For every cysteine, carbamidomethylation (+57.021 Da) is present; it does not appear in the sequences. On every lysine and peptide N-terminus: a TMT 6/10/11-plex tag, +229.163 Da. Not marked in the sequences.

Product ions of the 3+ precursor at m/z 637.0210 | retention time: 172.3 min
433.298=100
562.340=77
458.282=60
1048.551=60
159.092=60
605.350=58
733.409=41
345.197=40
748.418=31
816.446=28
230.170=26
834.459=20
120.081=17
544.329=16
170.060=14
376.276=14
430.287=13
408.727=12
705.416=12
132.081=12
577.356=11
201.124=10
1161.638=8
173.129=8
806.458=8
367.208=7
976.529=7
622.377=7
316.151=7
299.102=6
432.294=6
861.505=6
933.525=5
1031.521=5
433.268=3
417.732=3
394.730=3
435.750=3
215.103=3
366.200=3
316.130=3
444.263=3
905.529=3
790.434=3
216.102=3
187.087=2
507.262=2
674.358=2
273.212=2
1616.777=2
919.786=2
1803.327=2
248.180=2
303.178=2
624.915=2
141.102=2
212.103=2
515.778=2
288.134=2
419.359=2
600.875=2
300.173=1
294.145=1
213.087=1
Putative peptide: DIFQTVDLWEGK
Certainty: very strong, 99%
Competing matches: none
Formula: C83[13C]8H139N17[15N]2O25
Precursor error: +0.7 ppm
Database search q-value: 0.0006
Neutral mass: 1908.041 Da
Termini: one end was not made by the enzyme
Order not shown by the fragments: none
Marked peaks:
* 376.276 = y1
* 433.298 = y2
* 562.340 = y3
* 748.418 = y4
* 861.505 = y5
* 976.529 = y6
* 345.197 = b1
* 458.282 = b2
* 605.350 = b3
* 733.409 = b4
* 834.459 = b5
* 933.525 = b6
* 1048.551 = b7
* 1161.638 = b8
* 544.329 = y3-H2O
* 366.200 = y4-NH3 2+
* 816.446 = b5-H2O
* 1031.521 = b7-NH3
* 430.287 = a2
* 577.356 = a3
* 705.416 = a4
* 806.458 = a5
* 905.529 = a6
* 173.129 = internal-TV-CO
* 201.124 = internal-TV
* 215.103 = internal-VD
* 288.134 = internal-WE-CO
* 300.173 = internal-LW
* 316.130 = internal-WE
* 316.151 = internal-TVD
* 120.081 = imm F
* 159.092 = imm W
* 230.170 = tag ion

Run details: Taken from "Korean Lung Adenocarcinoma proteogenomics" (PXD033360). The origin of the sample is Homo sapiens. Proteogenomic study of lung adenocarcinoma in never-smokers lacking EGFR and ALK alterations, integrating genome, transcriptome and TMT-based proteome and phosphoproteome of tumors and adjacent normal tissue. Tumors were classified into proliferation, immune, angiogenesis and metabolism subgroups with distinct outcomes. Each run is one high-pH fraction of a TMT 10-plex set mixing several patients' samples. Conditions of this sample: material: lung tissue; clinical group: never-smoker lung adenocarcinoma without EGFR or ALK alteration; extract: tryptic peptides, high-pH reversed-phase fraction, global proteome; fraction: 3. Cleaved with trypsin. MS2 spectra: HCD, acquired on Q Exactive.